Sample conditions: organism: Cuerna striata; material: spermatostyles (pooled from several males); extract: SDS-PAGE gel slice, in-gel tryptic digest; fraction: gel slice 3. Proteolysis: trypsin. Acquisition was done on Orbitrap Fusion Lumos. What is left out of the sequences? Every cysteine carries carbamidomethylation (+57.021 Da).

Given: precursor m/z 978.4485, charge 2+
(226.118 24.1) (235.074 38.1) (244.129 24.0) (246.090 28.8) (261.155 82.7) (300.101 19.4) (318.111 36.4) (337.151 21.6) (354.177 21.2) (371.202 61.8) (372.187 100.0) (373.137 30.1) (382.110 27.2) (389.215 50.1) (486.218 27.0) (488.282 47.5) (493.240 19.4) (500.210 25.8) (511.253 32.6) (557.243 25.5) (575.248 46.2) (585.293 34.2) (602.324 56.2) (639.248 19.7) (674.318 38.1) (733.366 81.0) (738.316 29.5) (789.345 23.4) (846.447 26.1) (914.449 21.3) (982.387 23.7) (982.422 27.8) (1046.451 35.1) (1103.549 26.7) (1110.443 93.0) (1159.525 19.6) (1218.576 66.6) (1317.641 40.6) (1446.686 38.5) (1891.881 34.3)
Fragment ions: 235.074 -> b2; 244.129 -> y2-NH3; 246.090 -> int MN; 261.155 -> y2; 318.111 -> b3-CH4SO; 371.202 -> y3-H2O; 372.187 -> y3-NH3; 373.137 -> int DEQ; 382.110 -> b3; 389.215 -> y3; 486.218 -> int DEQI; 488.282 -> y4; 575.248 -> b5-CH4SO; 585.293 -> y5-NH3; 602.324 -> y5; 639.248 -> b5; 674.318 -> b6-CH4SO; 733.366 -> y6; 738.316 -> b6; 789.345 -> b7-CH4SO; 846.447 -> y7; 982.387 -> b8; 1046.451 -> b9-CH4SO; 1103.549 -> y9; 1110.443 -> b9; 1159.525 -> b10-CH4SO; 1218.576 -> y10; 1317.641 -> y11; 1446.686 -> y12
Putative IDs:
- M[Oxidation]SM[Oxidation]KEVDEQIMNVQNK [99%]
Calculated mass: 1954.8798 Da | Precursor error: +1.3 ppm | Explained intensity: 82% | Bond coverage: 13 of 15 | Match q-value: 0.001 | From protein: Tubulin beta chain (g.28965, A0A1B6FQ04) | Order not shown by the fragments: M1-S2, N15-K16